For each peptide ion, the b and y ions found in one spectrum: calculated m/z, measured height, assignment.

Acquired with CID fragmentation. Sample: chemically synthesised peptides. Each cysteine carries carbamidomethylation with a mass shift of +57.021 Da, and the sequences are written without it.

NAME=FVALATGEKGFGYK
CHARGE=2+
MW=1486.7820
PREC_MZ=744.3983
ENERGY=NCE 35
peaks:
mz 247.144 intensity 160 "b2"
mz 310.176 intensity 40 "y2"
mz 318.181 intensity 290 "b3"
mz 367.198 intensity 70 "y3"
mz 414.716 intensity 20 "y7(2+)"
mz 431.265 intensity 90 "b4"
mz 443.227 intensity 10 "y8(2+)"
mz 459.258 intensity 20 "b9(2+)"
mz 487.769 intensity 30 "b10(2+)"
mz 493.751 intensity 90 "y9(2+)"
mz 502.302 intensity 90 "b5"
mz 514.266 intensity 100 "y4"
mz 529.269 intensity 120 "y10(2+)"
mz 561.303 intensity 20 "b11(2+)"
mz 571.287 intensity 270 "y5"
mz 585.811 intensity 340 "y11(2+)"
mz 589.814 intensity 20 "b12(2+)"
mz 603.350 intensity 80 "b6"
mz 621.330 intensity 869 "y12(2+)"
mz 660.372 intensity 80 "b7"
mz 670.864 intensity 130 "y13(2+)"
mz 671.346 intensity 110 "b13(2+)"
mz 699.382 intensity 260 "y6"
mz 789.414 intensity 60 "b8"
mz 828.425 intensity 130 "y7"
mz 885.446 intensity 569 "y8"
mz 917.509 intensity 50 "b9"
mz 974.531 intensity 50 "b10"
mz 986.494 intensity 909 "y9"
mz 1057.531 intensity 999 "y10"
mz 1121.599 intensity 80 "b11"
mz 1170.615 intensity 190 "y11"
mz 1178.620 intensity 40 "b12"
mz 1241.652 intensity 310 "y12"
mz 1340.721 intensity 20 "y13"
mz 1341.684 intensity 110 "b13"
//

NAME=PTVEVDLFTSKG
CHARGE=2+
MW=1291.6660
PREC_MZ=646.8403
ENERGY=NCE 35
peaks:
mz 199.108 intensity 110 "b2"
mz 204.134 intensity 40 "y2"
mz 291.166 intensity 100 "y3"
mz 298.176 intensity 250 "b3"
mz 326.687 intensity 170 "y6(2+)"
mz 384.200 intensity 30 "y7(2+)"
mz 392.214 intensity 290 "y4"
mz 427.219 intensity 390 "b4"
mz 433.735 intensity 20 "y8(2+)"
mz 498.256 intensity 200 "y9(2+)"
mz 526.287 intensity 290 "b5"
mz 539.282 intensity 350 "y5"
mz 547.790 intensity 90 "y10(2+)"
mz 598.314 intensity 90 "y11(2+)"
mz 609.324 intensity 460 "b11(2+)"
mz 652.366 intensity 210 "y6"
mz 754.398 intensity 300 "b7"
mz 767.393 intensity 679 "y7"
mz 866.462 intensity 739 "y8"
mz 901.467 intensity 250 "b8"
mz 995.504 intensity 829 "y9"
mz 1002.514 intensity 120 "b9"
mz 1089.546 intensity 150 "b10"
mz 1094.573 intensity 999 "y10"
mz 1195.620 intensity 280 "y11"
//

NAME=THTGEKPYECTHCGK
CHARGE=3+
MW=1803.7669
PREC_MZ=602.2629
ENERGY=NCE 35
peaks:
mz 239.114 intensity 160 "b2"
mz 340.162 intensity 30 "b3"
mz 364.165 intensity 50 "y3"
mz 501.224 intensity 20 "y4"
mz 522.243 intensity 10 "b9(2+)"
mz 526.226 intensity 20 "b5"
mz 576.234 intensity 120 "y9(2+)"
mz 640.282 intensity 40 "y10(2+)"
mz 704.803 intensity 20 "y11(2+)"
mz 721.312 intensity 30 "b12(2+)"
mz 733.314 intensity 410 "y12(2+)"
mz 762.302 intensity 50 "y6"
mz 783.837 intensity 999 "y13(2+)"
mz 801.327 intensity 30 "b13(2+)"
mz 829.838 intensity 20 "b14(2+)"
mz 891.345 intensity 20 "y7"
mz 914.437 intensity 10 "b8"
mz 1151.461 intensity 40 "y9"
//

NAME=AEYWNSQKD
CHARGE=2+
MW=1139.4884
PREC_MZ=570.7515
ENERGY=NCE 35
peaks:
mz 201.087 intensity 210 "b2"
mz 239.119 intensity 20 "y4(2+)"
mz 262.140 intensity 150 "y2"
mz 364.150 intensity 220 "b3"
mz 390.198 intensity 50 "y3"
mz 470.712 intensity 739 "y7(2+)"
mz 477.230 intensity 200 "y4"
mz 504.233 intensity 180 "b8(2+)"
mz 535.233 intensity 120 "y8(2+)"
mz 550.230 intensity 230 "b4"
mz 591.273 intensity 320 "y5"
mz 664.273 intensity 180 "b5"
mz 751.305 intensity 50 "b6"
mz 777.353 intensity 460 "y6"
mz 879.363 intensity 250 "b7"
mz 940.416 intensity 999 "y7"
mz 1007.458 intensity 30 "b8"
//